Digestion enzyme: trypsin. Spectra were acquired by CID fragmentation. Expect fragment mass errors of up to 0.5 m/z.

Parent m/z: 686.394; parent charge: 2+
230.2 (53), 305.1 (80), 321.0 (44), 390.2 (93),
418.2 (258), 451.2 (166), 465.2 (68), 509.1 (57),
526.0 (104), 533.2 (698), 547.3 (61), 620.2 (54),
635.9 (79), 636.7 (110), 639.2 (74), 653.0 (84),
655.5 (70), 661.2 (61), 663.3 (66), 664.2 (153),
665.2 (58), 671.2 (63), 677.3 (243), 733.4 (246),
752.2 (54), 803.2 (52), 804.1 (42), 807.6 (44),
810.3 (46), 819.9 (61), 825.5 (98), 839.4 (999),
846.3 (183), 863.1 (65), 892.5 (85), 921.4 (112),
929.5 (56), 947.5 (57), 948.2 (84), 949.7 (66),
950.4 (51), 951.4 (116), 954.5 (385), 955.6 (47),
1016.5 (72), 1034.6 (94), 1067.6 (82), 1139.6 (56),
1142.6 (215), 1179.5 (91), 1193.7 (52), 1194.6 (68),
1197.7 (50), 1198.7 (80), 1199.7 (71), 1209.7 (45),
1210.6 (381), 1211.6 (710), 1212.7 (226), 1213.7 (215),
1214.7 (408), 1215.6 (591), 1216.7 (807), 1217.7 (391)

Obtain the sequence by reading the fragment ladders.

A neutral mass of 1370.773 Da follows from the precursor at m/z 686.394 with charge 2+.

y series, C-terminal residue first, counted from water plus a proton (19.018):
y(n) 639.2: +620.2 = an open gap
y(n) 839.4: +200.2 = a mass that would fit A + E, or L/I + S, or T + V
y(n) 954.5: +115.1 = D
Remainder from the last y ion to MH+: 417.3 = L/I with the terminal +304.21

b series from the N-terminal end, starting value H+ (1.007):
b1 418.2: +417.2 = L/I with the terminal +304.21
b2 533.2: +115.0 = D
b3 620.2: +87.0 = S
b4 733.4: +113.2 = L/I
b6 947.5: +214.1 = a mass that would fit D + V, or L/I + T
b7 1034.6: +87.1 = S
b8 1197.7: +163.1 = Y
MH+ - H2O - last b ion: 156.1 = R

The steps fix [+304.2054]-LDSL[214.1 Da]SYR, where a mass stands for residues that they leave open. Each L may be isoleucine.

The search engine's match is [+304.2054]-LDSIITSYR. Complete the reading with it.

214.1 = IT (calculated 214.132)
Total: 1370.771 Da calculated, 1370.773 Da from the precursor.

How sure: firm
Ion assignments: 639.2 = y5 | 839.4 = y7 | 954.5 = y8 | 418.2 = b1 | 533.2 = b2 | 620.2 = b3 | 733.4 = b4 | 947.5 = b6 | 1034.6 = b7 | 1197.7 = b8 | 321.0 = y2-NH3 | 509.1 = y4-NH3 | 929.5 = b6-H2O | 1016.5 = b7-H2O | 1179.5 = b8-H2O | 390.2 = a1 | 677.3 = precursor-H2O++ | 955.6 = y8 isotope